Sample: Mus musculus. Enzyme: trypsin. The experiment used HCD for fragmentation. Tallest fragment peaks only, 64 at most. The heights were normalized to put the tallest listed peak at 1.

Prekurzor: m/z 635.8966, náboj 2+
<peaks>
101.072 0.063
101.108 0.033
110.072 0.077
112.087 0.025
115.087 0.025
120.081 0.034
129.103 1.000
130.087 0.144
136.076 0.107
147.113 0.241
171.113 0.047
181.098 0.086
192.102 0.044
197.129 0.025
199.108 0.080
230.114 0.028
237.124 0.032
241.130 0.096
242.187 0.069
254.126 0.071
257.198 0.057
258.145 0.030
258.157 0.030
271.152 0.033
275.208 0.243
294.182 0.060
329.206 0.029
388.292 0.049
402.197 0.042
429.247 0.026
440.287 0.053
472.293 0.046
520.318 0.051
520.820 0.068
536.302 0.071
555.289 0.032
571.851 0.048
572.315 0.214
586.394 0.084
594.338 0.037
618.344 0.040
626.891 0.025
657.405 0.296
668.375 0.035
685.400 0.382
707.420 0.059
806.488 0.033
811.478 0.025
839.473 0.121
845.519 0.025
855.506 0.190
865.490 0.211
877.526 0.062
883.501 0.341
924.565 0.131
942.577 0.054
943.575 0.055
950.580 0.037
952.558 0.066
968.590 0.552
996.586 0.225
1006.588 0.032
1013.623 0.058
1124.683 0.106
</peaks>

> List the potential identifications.
TRISNIPTIKK
Estimated probability: 0.99

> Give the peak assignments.
129.103  y1-18
968.590  a9
685.400  b6
883.501  b8
657.405  a6
275.208  y2
147.113  y1
996.586  b9
572.315  b5
865.490  b8-18
855.506  a8
130.087  y1-17
1124.683  b10
241.130  b2-17
586.394  y5
257.198  y2-18
440.287  internal PTIK
388.292  y3
668.375  b6-17
101.108  imm. K
555.289  b5-17
258.157  b2
626.891  parent-18(2+)
112.087  imm. R-17
Probably co-isolated: YTQAVIQYRK, 2+, precursor 635.35. Ions: y4 594.338, y5 707.420, y6 806.488, y7 877.526